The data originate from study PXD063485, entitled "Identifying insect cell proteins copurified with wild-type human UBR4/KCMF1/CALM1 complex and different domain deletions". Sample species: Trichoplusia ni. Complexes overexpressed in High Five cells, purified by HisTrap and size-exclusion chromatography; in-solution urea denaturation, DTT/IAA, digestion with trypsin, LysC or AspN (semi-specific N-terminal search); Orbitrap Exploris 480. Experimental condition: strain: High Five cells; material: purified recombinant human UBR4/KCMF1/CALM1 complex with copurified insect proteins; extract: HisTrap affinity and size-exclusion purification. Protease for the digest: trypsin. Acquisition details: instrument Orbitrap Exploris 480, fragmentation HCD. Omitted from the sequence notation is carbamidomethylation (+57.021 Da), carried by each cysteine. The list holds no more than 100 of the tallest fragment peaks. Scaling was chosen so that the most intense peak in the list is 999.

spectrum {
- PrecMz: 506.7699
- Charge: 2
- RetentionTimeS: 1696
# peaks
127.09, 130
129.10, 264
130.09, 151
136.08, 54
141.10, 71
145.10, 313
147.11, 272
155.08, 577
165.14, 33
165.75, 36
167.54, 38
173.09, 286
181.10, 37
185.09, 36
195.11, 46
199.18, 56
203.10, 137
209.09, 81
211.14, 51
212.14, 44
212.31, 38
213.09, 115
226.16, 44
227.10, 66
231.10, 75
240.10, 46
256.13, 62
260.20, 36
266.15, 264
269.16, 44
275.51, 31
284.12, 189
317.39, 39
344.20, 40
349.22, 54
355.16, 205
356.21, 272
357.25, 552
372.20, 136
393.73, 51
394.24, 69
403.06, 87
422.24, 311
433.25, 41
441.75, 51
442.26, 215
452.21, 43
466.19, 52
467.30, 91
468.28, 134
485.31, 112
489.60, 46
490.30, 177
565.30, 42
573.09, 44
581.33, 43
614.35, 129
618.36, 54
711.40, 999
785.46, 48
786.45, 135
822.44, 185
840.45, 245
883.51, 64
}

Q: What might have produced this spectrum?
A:
1. ATEPEQPIK | 99%

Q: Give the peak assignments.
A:
129.10,y1-18
130.09,y1-17
145.10,a2
147.11,y1
155.08,b2-18
173.09,b2
203.10,TE-28 internal
209.09,EP-18 internal
211.14,PI internal
213.09,TE-18 internal
227.10,EP internal
231.10,TE internal
260.20,y2
284.12,b3-18
355.16,PEQ internal
356.21,y6(2+)
357.25,y3
452.21,PEQP internal
467.30,y4-18
468.28,y4-17
485.31,y4
565.30,PEQPI internal
614.35,y5
711.40,y6
822.44,y7-18
840.45,y7

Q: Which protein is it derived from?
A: Remodeling and spacing factor 1-like (LOC113497447, A0A7E5VXF6), residues 284 to 292.

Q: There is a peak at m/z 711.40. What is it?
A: The peak at m/z 711.40 is y6: the last 6 residues (PEQPIK), charge 1+.